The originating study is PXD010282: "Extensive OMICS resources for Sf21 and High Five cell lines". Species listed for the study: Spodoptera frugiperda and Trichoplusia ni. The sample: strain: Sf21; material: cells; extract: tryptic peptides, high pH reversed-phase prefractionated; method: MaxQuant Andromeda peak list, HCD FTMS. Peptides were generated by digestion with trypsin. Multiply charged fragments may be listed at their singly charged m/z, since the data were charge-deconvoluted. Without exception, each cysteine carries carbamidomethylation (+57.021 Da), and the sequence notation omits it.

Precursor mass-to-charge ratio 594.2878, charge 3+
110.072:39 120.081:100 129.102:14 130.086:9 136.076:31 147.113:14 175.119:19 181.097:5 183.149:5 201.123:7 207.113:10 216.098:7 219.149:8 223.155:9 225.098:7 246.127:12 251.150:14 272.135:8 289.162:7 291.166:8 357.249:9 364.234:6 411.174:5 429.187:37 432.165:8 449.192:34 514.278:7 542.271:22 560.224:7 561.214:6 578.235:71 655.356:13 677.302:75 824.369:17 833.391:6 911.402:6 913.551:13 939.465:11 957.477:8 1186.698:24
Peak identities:
* 175.119 = y1
* 289.162 = y2
* 449.192 = y3
* 225.098 = y3 2+
* 578.235 = y4
* 677.302 = y5
* 824.369 = y6
* 911.402 = y7
* 429.187 = b3
* 542.271 = b4
* 655.356 = b5
* 957.477 = b8
* 272.135 = y2-NH3
* 432.165 = y3-NH3
* 560.224 = y4-H2O
* 561.214 = y4-NH3
* 411.174 = b3-H2O
* 939.465 = b8-H2O
* 514.278 = a4
* 216.098 = int TN
* 223.155 = int HI-CO
* 251.150 = int HI
* 364.234 = int HII
* 110.072 = immonium H
* 120.081 = immonium F
* 136.076 = immonium Y
ID: YQHIITNSFVECNR
How sure: 99%
Modified residues: only the fixed ones
Intensity explained: 80%
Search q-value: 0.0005
Precursor neutral mass: 1779.842 Da
Order not shown by the fragments: Y1-H3, T6-N7